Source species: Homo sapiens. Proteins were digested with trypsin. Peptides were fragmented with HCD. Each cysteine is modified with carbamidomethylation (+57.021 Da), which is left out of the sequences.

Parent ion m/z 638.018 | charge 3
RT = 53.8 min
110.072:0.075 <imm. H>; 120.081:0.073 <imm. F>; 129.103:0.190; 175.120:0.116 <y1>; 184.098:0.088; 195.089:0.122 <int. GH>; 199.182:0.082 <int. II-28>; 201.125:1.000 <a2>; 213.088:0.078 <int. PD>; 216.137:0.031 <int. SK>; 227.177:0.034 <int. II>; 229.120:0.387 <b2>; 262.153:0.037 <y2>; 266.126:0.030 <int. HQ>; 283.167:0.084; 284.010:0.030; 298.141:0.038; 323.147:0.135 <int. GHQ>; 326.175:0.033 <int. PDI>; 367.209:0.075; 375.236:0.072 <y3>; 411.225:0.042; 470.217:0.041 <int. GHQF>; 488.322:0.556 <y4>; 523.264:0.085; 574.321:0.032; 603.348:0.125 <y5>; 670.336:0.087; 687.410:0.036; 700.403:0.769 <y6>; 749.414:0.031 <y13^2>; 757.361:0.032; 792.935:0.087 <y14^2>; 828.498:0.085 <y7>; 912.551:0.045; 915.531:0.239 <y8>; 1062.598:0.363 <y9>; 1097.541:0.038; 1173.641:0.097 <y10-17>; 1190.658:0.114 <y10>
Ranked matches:
#1 N[Deamidated]LVSLGHQFSKPDIISR, 99%
Mods: deamidation on N1 | Observed mass: 1911.032 Da | Order not shown by the fragments: N1-L2, L5-H7